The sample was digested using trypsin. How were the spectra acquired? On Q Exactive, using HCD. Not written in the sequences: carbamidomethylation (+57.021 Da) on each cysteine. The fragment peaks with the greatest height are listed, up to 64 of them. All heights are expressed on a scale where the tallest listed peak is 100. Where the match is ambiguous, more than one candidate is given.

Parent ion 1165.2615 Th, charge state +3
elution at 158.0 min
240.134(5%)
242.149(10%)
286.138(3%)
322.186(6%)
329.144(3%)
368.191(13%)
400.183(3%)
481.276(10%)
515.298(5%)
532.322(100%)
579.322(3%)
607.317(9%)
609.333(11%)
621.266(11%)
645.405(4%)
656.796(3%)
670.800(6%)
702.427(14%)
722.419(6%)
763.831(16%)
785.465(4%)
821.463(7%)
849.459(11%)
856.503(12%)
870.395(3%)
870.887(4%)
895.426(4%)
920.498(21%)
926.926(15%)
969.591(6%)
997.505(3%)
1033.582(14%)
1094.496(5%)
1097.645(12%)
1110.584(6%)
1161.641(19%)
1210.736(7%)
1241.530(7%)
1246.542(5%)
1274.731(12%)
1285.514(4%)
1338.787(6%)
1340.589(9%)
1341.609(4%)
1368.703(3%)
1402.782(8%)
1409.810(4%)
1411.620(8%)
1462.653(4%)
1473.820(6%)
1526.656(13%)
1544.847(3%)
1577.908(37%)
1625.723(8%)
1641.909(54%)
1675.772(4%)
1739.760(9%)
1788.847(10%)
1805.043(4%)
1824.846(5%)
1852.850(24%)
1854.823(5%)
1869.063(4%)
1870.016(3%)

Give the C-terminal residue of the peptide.
The residue is arginine (R).

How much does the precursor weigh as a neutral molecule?
It is 3492.763 Da, since (m/z − 1.00728) × 3 gives that value.

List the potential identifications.
LQVEHPCTEM[+15.9949]VADVNLPAAQLQIAM[+15.9949]GIPLFR (prob. 99%)

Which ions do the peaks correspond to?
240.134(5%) int(PAA)
242.149(10%) b2
286.138(3%) int(VAD)
322.186(6%) y2
329.144(3%) int(DVN)
368.191(13%) int(PAAQ)
400.183(3%) int(ADVN)
481.276(10%) int(PAAQL)
515.298(5%) y4-17
532.322(100%) y4
579.322(3%) a5
607.317(9%) b5
609.333(11%) int(PAAQLQ)
621.266(11%) b10(2+)
645.405(4%) y5
656.796(3%) ?
670.800(6%) b11(2+)
702.427(14%) y6
722.419(6%) ?
763.831(16%) b13(2+)
785.465(4%) y7-64
821.463(7%) y15(2+)
849.459(11%) y7
856.503(12%) y8-64
870.395(3%) b15(2+)
870.887(4%) ?
895.426(4%) ?
920.498(21%) y8
926.926(15%) b16(2+)
969.591(6%) y9-64
997.505(3%) ?
1033.582(14%) y9
1094.496(5%) b9
1097.645(12%) y10-64
1110.584(6%) ?
1161.641(19%) y10
1210.736(7%) ?
1241.530(7%) b10
1246.542(5%) ?
1274.731(12%) y11
1285.514(4%) ?
1338.787(6%) y12-64
1340.589(9%) b11
1341.609(4%) ?
1368.703(3%) ?
1402.782(8%) y12
1409.810(4%) ?
1411.620(8%) b12
1462.653(4%) b13-64
1473.820(6%) y13
1526.656(13%) b13
1544.847(3%) y14
1577.908(37%) y15-64
1625.723(8%) b14
1641.909(54%) y15
1675.772(4%) b15-64
1739.760(9%) b15
1788.847(10%) b16-64
1805.043(4%) y17-64
1824.846(5%) a16
1852.850(24%) b16
1854.823(5%) ?
1869.063(4%) ?
1870.016(3%) ?

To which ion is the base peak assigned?
Ion: y4. m/z: 532.322. Corresponds to the last 4 residues (PLFR), charge 1+.

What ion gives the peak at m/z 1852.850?
That peak, m/z 1852.850, is b16: the first 16 residues (LQVEHPCTEMVADVNL), charge 1+.

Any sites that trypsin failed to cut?
No missed cleavages.